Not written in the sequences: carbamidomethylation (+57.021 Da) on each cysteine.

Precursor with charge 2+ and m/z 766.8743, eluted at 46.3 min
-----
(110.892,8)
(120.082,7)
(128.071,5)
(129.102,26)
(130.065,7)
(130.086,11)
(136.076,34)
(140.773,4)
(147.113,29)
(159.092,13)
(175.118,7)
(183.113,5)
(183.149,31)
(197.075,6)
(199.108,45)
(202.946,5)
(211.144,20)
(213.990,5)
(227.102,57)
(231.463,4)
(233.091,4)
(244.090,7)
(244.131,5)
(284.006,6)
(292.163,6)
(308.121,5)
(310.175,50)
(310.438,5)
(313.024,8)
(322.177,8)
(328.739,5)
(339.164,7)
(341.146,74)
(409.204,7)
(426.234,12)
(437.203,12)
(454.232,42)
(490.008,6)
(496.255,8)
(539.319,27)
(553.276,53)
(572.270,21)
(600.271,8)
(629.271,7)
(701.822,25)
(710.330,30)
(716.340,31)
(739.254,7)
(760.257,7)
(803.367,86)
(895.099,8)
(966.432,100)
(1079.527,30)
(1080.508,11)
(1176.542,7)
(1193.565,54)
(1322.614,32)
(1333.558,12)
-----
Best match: LPENLYSYGWYK 99%
PTMs: none; Chemical formula: C75H101N15O20; Theoretical neutral mass: 1531.7347 Da; Precursor error: -0.4 ppm; Share of listed intensity explained: 80%; Cleavages seen: 11 of 11; Protein: Cell adhesion molecule CEACAM21 (CEACAM21, Q3KPI0); Position in protein: 58-69; Taxon: Homo sapiens; Neutral mass: 1531.734 Da
Explained peaks: 147.113 (y1+) | 310.175 (y2+) | 496.255 (y3+) | 553.276 (y4+) | 716.340 (y5+) | 803.367 (y6+) | 966.432 (y7+) | 1079.527 (y8+) | 1193.565 (y9+) | 1322.614 (y10+) | 710.330 (y11++) | 211.144 (b2+) | 454.232 (b4+) | 129.102 (y1-H2O+) | 130.086 (y1-NH3+) | 292.163 (y2-H2O+) | 1176.542 (y9-NH3+) | 701.822 (y11-NH3++) | 322.177 (b3-H2O+) | 437.203 (b4-NH3+) | 183.149 (a2+) | 426.234 (a4+) | 199.108 (int. PE-CO) | 227.102 (int. PE) | 244.090 (int. EN) | 341.146 (int. PEN) | 136.076 (immonium Y) | 159.092 (immonium W)

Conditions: In terms of species, the sample is from Homo sapiens. Fragmentation type: HCD.